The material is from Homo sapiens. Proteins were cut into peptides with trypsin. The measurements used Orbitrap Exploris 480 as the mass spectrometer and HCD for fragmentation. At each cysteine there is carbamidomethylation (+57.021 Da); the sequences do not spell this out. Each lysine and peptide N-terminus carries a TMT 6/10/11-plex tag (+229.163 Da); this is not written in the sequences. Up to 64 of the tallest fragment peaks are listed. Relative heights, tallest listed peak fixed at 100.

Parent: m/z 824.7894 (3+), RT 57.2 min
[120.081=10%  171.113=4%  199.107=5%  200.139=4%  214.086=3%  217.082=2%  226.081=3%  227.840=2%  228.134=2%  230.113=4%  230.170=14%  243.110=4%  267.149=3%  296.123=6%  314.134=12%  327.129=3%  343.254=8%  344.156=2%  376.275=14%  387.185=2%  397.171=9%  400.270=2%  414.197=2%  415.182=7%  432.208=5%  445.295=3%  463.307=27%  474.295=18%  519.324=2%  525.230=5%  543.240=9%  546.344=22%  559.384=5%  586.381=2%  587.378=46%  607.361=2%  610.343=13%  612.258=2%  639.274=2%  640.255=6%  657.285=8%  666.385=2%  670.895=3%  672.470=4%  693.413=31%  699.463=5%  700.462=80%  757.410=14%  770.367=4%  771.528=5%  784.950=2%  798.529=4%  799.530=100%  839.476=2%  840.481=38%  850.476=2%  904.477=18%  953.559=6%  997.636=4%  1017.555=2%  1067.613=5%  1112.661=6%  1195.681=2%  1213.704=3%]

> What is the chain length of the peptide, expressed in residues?
17 residues long.

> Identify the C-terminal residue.
Lysine, written K.

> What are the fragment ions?
- 376.28: y1
- 463.31: y2
- 610.34: y3
- 757.41: y4
- 904.48: y5
- 1017.56: y6
- 343.25: b1
- 474.30: b2
- 587.38: b3
- 700.46: b4
- 799.53: b5
- 997.64: b7
- 1112.66: b8
- 1213.70: b9
- 445.30: y2-H2O
- 546.34: y3-CH4SO
- 693.41: y4-CH4SO
- 840.48: y5-CH4SO
- 953.56: y6-CH4SO
- 1067.61: y7-CH4SO
- 559.38: a3
- 672.47: a4
- 171.11: internal-PT-CO
- 199.11: internal-PT
- 200.14: internal-NI-CO
- 217.08: internal-TD
- 228.13: internal-NI
- 230.11: internal-TQ
- 243.11: internal-QN
- 296.12: internal-PTD-H2O
- 314.13: internal-PTD
- 344.16: internal-TQN
- 415.18: internal-PTDT
- 543.24: internal-PTDTQ
- 657.29: internal-PTDTQN
- 120.08: Imm-F
- 230.17: whole tag

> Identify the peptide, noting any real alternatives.
LMIIVPTDTQNIFFM[Oxidation]SK
Assignment confidence: confident

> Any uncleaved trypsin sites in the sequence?
Zero missed sites.